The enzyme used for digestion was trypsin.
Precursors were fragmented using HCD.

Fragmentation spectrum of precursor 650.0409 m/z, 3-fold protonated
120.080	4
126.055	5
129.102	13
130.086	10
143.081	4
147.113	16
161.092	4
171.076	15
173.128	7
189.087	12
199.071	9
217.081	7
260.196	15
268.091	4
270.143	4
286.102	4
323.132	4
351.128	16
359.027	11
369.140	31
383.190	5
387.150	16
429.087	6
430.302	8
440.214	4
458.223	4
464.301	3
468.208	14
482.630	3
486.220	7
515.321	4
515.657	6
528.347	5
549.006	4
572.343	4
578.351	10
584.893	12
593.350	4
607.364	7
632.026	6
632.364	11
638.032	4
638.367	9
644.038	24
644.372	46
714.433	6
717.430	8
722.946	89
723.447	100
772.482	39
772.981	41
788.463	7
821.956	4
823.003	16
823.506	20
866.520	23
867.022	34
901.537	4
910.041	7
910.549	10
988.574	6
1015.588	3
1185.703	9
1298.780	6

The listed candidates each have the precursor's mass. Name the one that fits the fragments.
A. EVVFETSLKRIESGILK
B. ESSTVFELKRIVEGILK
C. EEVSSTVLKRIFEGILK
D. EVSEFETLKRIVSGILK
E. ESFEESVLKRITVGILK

ESSTVFELKRIVEGILK, candidate B.

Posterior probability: 0.99
Identified fragments:
imm(F) 120.080
y1-H2O 129.102
y1-NH3 130.086
y1 147.113
a2 189.087
b2-H2O 199.071
b2 217.081
y2 260.196
b3-H2O 286.102
b4-H2O 387.150
y4 430.302
y8 2+ 464.301
b5-H2O 486.220
y9 2+ 528.347
y14 3+ 549.006
y10 2+ 584.893
precursor-H2O 3+ 644.038
precursor-NH3 3+ 644.372
y12-NH3 2+ 714.433
y12 2+ 722.946
y12 2+ 13C 723.447
y13 2+ 772.482
y13 2+ 13C 772.981
y14 2+ 823.003
y14 2+ 13C 823.506
y15 2+ 866.520
y15 2+ 13C 867.022
y16 2+ 910.041
y16 2+ 13C 910.549